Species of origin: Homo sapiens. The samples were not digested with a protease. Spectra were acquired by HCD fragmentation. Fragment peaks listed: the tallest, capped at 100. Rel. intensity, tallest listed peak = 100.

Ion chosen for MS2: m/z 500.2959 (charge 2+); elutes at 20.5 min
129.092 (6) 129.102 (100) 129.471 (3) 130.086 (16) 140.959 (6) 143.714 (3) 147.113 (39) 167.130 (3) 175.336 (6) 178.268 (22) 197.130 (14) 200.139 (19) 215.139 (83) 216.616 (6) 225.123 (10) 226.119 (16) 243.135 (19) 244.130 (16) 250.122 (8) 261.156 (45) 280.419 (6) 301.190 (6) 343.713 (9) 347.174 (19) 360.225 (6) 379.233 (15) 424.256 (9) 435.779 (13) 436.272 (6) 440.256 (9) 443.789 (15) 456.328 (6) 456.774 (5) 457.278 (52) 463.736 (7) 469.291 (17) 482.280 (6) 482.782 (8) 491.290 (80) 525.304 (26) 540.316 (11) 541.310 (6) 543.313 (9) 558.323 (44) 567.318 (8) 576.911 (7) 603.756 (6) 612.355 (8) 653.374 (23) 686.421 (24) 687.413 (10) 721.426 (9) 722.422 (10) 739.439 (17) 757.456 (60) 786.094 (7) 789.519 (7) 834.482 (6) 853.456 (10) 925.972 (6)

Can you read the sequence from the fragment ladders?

The precursor has m/z 500.2959 and charge 2+, which gives a neutral mass of 998.577 Da.

y-ion ladder, read starting at the C-terminus, from H2O plus a proton (19.018):
y1 147.113: +128.095 = K
y2 261.156: +114.043 = N
y3 360.225: +99.069 = V
y4 457.278: +97.053 = P
y5 558.323: +101.045 = T
y6 686.421: +128.098 = K
y7 757.456: +71.035 = A
MH+ exceeds the last y ion by 242.13, corresponding to perhaps E + L/I, or K + N (order unknown)

From a start of one proton (1.007), the b ions read from the N-terminal end:
b2 243.135: +242.128 = perhaps E + L/I, or K + N (order unknown)
b ion 543.313: +300.178 = a gap that this step does not resolve
b ion 739.439: +196.126 = perhaps P + V (order unknown)
Between the last b ion and the whole peptide (MH+ - H2O): 242.13 = perhaps E + L/I, or K + N (order unknown)

The steps fix (242.128 Da)AKTPVNK, where a mass stands for residues that they leave open.

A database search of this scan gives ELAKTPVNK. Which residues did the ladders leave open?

242.128 = EL (calculated 242.127)
Its calculated mass is 998.576 Da, and the precursor gives 998.577.

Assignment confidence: 0.99
Explained peaks: y1 (147.11), y2 (261.16), y3 (360.23), y4 (457.28), y5 (558.32), y6 (686.42), y6^2 (343.71), y7 (757.46), y7^2 (379.23), y8^2 (435.78), b2 (243.14), b5 (543.31), b7 (739.44), y1-H2O (129.10), y1-NH3 (130.09), y2-NH3 (244.13), y4-NH3 (440.26), y5-H2O (540.32), b2-H2O (225.12), b4-H2O (424.26), b5-H2O (525.30), b7-H2O (721.43), b7-NH3 (722.42), a2 (215.14), p-H2O^2 (491.29), internal-PV (197.13), internal-AK (200.14), internal-AKT (301.19)